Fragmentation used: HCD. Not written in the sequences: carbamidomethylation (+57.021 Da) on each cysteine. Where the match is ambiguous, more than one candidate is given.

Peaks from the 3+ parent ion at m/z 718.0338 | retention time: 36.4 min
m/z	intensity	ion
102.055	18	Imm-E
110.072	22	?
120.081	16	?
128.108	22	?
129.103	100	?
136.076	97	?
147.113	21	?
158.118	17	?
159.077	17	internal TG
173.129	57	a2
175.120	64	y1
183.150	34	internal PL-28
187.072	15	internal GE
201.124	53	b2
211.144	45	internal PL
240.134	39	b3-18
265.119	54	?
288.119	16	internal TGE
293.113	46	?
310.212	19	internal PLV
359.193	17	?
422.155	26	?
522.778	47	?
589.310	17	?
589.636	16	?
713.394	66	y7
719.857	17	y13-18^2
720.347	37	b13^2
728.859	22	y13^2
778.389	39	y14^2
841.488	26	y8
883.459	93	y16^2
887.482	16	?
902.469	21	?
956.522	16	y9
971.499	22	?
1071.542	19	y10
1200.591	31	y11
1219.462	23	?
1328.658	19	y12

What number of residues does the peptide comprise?
Residues: 20.

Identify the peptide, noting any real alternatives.
VTGEPLVQQEDDKPEAVAAR
Confidence: very strong, 99%

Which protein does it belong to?
Adenylate kinase 4, mitochondrial (AK4, P27144), residues 151 to 170.

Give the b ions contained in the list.
b2 and b13.